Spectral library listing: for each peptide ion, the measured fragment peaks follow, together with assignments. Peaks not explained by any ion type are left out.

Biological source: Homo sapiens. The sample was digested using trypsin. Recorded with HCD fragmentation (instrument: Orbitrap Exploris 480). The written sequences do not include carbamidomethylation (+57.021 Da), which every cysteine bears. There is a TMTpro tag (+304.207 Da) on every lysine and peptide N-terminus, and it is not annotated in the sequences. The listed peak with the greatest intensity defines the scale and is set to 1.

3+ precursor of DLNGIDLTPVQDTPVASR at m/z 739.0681
mz[143.118] = 0.076 (internal GI-CO)
mz[169.133] = 0.551 (internal PV-CO)
mz[171.113] = 0.105 (internal GI)
mz[175.119] = 0.164 (y1)
mz[197.128] = 0.242 (internal PV)
mz[201.123] = 0.169 (internal ID-CO)
mz[215.139] = 0.077 (internal LT)
mz[229.118] = 0.107 (internal ID)
mz[286.140] = 0.083 (internal GID)
mz[305.214] = 0.118 (tag ion)
mz[325.187] = 0.106 (internal PVQ)
mz[330.166] = 0.108 (internal DLT)
mz[333.188] = 0.088 (y3)
mz[420.241] = 0.419 (b1)
mz[440.214] = 0.083 (internal PVQD)
mz[512.282] = 0.078 (y5-NH3)
mz[529.309] = 0.322 (y5)
mz[533.325] = 0.309 (b2)
mz[630.357] = 0.615 (y6)
mz[647.368] = 0.335 (b3)
mz[704.390] = 0.948 (b4)
mz[745.384] = 0.264 (y7)
mz[789.478] = 0.122 (a5)
mz[817.474] = 0.210 (b5)
mz[856.417] = 0.106 (y8-NH3)
mz[873.442] = 0.426 (y8)
mz[932.500] = 0.959 (b6)
mz[972.511] = 0.178 (y9)
mz[1045.585] = 0.097 (b7)
mz[1069.563] = 1.000 (y10)
mz[1170.612] = 0.078 (y11)
Estimated confidence: secure

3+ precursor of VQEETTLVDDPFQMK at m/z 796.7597
mz[120.081] = 0.283 (Imm-F)
mz[185.092] = 0.171 (internal DP-CO)
mz[213.087] = 0.119 (internal DP)
mz[217.133] = 0.408 (internal PF-CO)
mz[245.128] = 0.208 (internal PF)
mz[305.214] = 0.305 (tag ion)
mz[373.187] = 0.221 (internal PFQ)
mz[376.288] = 0.228 (a1)
mz[404.283] = 0.884 (b1)
mz[451.320] = 1.000 (y1)
mz[532.341] = 0.460 (b2)
mz[582.360] = 0.764 (y2)
mz[661.384] = 0.572 (b3)
mz[693.392] = 0.234 (y3-NH3)
mz[710.419] = 0.340 (y3)
mz[790.426] = 0.477 (b4)
mz[857.487] = 0.157 (y4)
mz[873.463] = 0.166 (b5-H2O)
mz[891.474] = 0.229 (b5)
mz[954.540] = 0.275 (y5)
mz[974.511] = 0.497 (b6-H2O)
mz[992.521] = 0.313 (b6)
mz[1087.596] = 0.113 (b7-H2O)
mz[1105.605] = 0.129 (b7)
mz[1434.729] = 0.103 (b10)
Estimated confidence: secure

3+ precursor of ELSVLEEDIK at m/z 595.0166
mz[305.214] = 0.203 (tag ion)
mz[434.256] = 0.174 (b1)
mz[451.320] = 1.000 (y1)
mz[547.341] = 0.225 (b2)
mz[564.403] = 0.300 (y2)
mz[616.362] = 0.307 (b3-H2O)
mz[634.373] = 0.540 (b3)
mz[679.430] = 0.145 (y3)
mz[705.447] = 0.100 (a4)
mz[715.431] = 0.177 (b4-H2O)
mz[733.441] = 0.565 (b4)
mz[846.524] = 0.135 (b5)
Estimated confidence: secure

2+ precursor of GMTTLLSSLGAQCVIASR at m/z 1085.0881
mz[175.119] = 0.734 (y1)
mz[305.214] = 0.394 (tag ion)
mz[333.188] = 0.266 (y3)
mz[362.236] = 0.690 (b1)
mz[446.272] = 0.258 (y4)
mz[465.281] = 0.340 (a2)
mz[493.276] = 0.598 (b2)
mz[594.324] = 0.512 (b3)
mz[677.362] = 0.245 (b4-H2O)
mz[695.371] = 0.838 (b4)
mz[705.370] = 0.209 (y6)
mz[780.462] = 0.253 (a5)
mz[790.444] = 0.197 (b5-H2O)
mz[808.456] = 0.958 (b5)
mz[833.427] = 0.177 (y7)
mz[921.540] = 0.574 (b6)
mz[961.488] = 0.595 (y9)
mz[1008.571] = 0.243 (b7)
mz[1074.573] = 0.252 (y10)
mz[1076.082] = 0.187 (precursor-H2O 2+)
mz[1077.594] = 0.274 (b8-H2O)
mz[1161.604] = 0.470 (y11)
mz[1248.637] = 1.000 (y12)
mz[1361.721] = 0.853 (y13)
mz[1474.805] = 0.361 (y14)
mz[1575.851] = 0.396 (y15)
mz[1676.901] = 0.356 (y16)
Estimated confidence: secure